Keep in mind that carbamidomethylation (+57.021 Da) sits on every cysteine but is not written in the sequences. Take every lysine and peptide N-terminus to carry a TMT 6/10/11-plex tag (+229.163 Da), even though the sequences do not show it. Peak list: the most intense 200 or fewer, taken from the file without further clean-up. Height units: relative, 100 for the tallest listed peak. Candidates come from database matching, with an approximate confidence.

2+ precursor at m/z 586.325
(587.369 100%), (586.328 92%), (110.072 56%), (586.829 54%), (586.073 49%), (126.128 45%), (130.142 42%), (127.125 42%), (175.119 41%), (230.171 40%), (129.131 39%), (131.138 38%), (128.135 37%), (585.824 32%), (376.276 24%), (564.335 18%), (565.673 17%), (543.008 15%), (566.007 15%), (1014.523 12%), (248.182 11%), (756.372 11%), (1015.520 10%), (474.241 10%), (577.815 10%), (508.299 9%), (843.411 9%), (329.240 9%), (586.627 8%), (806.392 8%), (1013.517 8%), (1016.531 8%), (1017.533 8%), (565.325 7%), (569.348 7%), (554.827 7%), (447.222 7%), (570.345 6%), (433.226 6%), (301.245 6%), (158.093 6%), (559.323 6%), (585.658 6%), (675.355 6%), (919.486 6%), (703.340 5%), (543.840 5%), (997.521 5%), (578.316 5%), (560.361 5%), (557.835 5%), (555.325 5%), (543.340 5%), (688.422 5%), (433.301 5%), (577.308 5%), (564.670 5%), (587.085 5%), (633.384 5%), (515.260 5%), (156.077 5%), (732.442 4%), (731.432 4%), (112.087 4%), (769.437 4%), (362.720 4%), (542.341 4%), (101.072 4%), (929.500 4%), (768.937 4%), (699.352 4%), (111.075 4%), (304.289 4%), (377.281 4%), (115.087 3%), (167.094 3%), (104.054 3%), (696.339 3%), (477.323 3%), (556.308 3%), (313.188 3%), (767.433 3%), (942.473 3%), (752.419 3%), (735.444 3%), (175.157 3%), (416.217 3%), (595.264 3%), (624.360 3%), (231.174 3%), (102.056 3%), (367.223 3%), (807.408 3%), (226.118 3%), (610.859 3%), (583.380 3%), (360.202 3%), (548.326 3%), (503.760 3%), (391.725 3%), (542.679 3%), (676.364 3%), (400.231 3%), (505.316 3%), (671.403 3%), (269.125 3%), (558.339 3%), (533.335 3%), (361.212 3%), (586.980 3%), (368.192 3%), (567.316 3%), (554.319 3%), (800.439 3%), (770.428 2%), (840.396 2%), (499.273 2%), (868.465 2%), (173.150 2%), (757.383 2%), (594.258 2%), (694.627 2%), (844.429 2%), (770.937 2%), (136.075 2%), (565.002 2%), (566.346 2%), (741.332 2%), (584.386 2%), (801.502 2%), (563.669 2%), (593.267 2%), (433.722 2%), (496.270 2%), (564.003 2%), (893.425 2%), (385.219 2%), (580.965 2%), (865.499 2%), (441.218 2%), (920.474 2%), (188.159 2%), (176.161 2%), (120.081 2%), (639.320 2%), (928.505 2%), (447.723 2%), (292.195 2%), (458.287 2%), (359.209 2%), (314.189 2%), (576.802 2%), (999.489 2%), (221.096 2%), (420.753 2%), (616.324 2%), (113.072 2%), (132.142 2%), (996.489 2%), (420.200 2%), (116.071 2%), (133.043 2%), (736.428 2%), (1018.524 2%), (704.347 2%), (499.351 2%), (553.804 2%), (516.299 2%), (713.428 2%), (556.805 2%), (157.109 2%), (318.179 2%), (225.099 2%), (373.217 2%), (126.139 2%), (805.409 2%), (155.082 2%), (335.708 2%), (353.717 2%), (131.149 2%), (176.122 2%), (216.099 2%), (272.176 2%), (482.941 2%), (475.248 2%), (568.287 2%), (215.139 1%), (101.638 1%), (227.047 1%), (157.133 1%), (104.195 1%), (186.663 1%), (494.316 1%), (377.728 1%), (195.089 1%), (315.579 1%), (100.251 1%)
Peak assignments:
175.12: y1 +R
441.22: y3 +HE
639.32: y5 +PT
696.34: y6 +G
843.41: y7 +F
329.24: b1 +V
533.34: b3 +FG
731.43: b5 +PT
997.52: b7 +HE
499.27: b7++
157.11: y1-H2O
158.09: y1-NH3
713.43: b5-H2O
301.25: a1
577.31: precursor-H2O++
577.82: precursor-NH3++
586.33: precursor++
102.06: E immonium
110.07: H immonium
112.09: R-NH3 immonium
120.08: F immonium
230.17: cleaved tag
126.13: reporter ion
127.13: reporter ion
128.14: reporter ion
129.13: reporter ion
130.14: reporter ion
131.14: reporter ion
131.15: reporter ion
111.08: H immonium isotope
132.14: reporter ion isotope
176.12: y1 isotope
231.17: cleaved tag isotope
578.32: precursor-NH3++ isotope
586.83: precursor++ isotope
Possible identities:
1. VFGPTHER [fairly high, 95%]
Modified residues: only the fixed ones | Calculated mass: 1170.6348 Da | Intensity explained: 44% | Bond coverage: 5 of 7 | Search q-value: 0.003 | Protein's organism: Rattus norvegicus | Residues whose order the peaks leave open: P4-T5, H6-E7

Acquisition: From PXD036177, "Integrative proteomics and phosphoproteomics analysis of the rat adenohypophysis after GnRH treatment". Material from Rattus norvegicus was analysed. Sample details: material: adenohypophysis; multiplexed conditions: negative control and GnRH (gonadorelin) treated. The digestion used trypsin. Acquired on Q Exactive HF with HCD.